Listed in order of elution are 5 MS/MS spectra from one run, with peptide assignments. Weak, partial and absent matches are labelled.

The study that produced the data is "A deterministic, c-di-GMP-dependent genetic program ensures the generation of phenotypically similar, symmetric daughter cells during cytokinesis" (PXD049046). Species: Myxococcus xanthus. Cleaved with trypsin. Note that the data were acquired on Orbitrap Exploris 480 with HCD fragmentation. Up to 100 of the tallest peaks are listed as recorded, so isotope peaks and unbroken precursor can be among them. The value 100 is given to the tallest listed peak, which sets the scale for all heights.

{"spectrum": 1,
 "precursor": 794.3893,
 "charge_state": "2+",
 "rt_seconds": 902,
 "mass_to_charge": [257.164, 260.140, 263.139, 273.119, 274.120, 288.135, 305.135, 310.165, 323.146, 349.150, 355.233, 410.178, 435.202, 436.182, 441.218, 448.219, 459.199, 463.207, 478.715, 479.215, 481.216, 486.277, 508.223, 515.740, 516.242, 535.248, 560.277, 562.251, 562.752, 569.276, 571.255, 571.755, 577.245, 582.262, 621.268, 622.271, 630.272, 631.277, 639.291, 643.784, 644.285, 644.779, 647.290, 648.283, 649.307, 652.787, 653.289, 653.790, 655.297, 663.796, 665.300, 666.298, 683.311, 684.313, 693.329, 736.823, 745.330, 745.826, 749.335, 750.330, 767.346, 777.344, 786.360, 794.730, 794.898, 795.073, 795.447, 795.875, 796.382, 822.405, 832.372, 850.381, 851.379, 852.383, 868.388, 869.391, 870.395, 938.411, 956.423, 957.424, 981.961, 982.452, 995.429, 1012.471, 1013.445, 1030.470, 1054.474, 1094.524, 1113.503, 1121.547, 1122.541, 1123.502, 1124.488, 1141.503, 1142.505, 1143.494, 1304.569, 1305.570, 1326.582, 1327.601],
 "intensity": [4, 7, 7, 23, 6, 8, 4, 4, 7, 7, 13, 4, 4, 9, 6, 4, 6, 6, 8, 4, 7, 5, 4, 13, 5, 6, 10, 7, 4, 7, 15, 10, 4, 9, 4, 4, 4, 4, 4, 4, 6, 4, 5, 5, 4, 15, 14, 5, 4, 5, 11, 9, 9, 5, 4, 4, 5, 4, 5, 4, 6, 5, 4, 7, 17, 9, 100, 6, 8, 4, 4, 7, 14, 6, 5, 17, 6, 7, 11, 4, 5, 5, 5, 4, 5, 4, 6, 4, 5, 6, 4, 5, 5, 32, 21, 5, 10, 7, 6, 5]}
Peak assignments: no assignments
Ranking: no reliable match
Neutral mass: 1586.764 Da

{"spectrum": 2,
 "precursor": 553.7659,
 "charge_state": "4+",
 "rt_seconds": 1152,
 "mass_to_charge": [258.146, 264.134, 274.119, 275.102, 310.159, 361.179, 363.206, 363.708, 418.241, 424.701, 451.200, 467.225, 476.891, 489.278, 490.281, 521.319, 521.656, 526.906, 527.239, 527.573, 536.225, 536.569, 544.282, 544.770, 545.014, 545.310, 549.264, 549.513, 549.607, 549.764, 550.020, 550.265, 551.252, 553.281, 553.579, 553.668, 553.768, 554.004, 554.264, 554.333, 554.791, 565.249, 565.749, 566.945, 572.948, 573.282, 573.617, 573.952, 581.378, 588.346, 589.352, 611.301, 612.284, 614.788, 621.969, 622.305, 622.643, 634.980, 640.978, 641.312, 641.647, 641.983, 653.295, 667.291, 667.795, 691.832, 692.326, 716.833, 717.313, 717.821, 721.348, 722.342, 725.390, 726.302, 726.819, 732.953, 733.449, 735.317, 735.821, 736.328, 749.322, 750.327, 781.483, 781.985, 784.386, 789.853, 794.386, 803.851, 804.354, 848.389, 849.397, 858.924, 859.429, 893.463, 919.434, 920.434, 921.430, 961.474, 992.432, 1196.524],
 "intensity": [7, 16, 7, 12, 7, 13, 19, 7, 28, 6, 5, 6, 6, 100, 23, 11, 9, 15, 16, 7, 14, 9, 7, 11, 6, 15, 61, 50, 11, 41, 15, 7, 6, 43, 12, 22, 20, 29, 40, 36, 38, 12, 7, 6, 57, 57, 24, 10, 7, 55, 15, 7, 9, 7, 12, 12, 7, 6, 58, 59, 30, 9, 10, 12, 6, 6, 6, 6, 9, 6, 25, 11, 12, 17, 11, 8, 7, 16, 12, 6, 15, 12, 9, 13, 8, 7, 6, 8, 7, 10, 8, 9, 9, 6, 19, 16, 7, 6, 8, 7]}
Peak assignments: no assignments
Ranking: no confident match
Neutral mass: 2211.034 Da

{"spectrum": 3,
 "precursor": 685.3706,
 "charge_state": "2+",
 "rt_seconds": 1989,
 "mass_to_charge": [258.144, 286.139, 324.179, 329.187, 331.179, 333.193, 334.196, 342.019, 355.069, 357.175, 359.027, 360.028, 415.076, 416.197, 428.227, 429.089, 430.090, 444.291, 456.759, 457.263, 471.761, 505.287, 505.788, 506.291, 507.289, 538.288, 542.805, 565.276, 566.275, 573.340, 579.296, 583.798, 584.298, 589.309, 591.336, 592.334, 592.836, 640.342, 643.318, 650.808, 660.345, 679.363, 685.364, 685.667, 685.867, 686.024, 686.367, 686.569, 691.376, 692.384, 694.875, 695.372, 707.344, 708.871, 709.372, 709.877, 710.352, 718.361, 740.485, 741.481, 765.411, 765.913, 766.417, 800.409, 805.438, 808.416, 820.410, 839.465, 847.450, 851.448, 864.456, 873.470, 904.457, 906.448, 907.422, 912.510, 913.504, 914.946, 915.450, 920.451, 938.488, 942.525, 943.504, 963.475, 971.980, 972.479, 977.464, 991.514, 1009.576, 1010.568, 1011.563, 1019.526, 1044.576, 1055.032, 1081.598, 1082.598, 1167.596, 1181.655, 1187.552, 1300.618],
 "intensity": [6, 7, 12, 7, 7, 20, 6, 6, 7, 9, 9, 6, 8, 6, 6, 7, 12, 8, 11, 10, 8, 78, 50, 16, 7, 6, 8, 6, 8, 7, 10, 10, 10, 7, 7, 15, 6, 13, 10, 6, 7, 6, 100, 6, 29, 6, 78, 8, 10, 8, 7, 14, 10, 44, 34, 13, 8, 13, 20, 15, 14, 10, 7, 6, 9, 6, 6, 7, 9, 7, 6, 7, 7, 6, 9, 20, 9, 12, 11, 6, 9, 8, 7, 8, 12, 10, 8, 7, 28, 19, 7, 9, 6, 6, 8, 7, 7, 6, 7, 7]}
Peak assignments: no assignments
Ranking: unassigned
Neutral mass: 1368.727 Da

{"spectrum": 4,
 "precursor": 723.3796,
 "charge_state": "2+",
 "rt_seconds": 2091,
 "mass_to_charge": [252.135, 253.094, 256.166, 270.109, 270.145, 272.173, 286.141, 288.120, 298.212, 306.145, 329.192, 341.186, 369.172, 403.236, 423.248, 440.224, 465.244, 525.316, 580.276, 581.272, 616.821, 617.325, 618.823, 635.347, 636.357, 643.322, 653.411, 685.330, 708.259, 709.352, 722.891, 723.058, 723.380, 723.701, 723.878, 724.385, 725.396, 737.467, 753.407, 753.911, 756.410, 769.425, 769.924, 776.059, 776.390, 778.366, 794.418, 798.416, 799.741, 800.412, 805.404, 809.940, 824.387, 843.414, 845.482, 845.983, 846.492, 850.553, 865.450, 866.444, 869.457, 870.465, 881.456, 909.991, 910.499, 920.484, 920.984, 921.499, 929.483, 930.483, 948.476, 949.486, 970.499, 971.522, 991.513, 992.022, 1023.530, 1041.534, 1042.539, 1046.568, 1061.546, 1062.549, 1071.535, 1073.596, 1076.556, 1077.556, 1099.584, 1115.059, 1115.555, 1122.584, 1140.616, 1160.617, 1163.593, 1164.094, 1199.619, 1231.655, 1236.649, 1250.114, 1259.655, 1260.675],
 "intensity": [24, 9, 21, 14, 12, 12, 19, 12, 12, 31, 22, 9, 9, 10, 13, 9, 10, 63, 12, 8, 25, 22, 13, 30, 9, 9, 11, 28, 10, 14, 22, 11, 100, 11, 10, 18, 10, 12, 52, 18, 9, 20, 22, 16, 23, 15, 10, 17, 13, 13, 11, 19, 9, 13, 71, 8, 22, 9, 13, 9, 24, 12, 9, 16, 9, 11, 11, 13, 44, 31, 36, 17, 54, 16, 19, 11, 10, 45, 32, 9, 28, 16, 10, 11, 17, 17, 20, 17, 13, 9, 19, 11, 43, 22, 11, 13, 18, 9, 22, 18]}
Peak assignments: 685.330 (y5); 798.416 (y6 +I); 869.457 (y7 +A); 970.499 (y8 +T); 1041.534 (y9 +A); 1140.616 (y10 +V); 306.145 (b3 +AAY); 1023.530 (y9-H2O); 1122.584 (y10-H2O); 723.380 (prec++); 723.878 (prec++ iso1); 870.465 (y7 iso1); 1042.539 (y9 iso1)
Ranking:
1) AAYVATAIAEYFR | fairly high, 90%
PTMs: none
Calculated mass: 1444.7351 Da
Mass error: +6.6 ppm
Bonds covered: 6 of 12
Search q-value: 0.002
Species: Myxococcus xanthus
Neutral mass: 1444.745 Da
Residues the ladder does not order: A1-Y3, A9-R13
Likely co-fragmented peptide: LAAIFPNPFGIER (2+, m/z 722.90): 256.166 (b3); 929.483 (y8); 1076.556 (y9); 1260.675 (y11)

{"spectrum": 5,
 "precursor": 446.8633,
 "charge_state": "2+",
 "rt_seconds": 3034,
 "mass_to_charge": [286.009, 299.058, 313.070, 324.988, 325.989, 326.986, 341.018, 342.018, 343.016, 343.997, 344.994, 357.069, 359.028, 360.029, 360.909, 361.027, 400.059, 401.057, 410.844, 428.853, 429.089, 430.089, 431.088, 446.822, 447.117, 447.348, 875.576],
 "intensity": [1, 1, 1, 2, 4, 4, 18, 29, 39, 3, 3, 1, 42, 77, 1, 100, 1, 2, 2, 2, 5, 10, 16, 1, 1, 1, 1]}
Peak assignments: no assignments
Ranking: unidentified
Neutral mass: 891.712 Da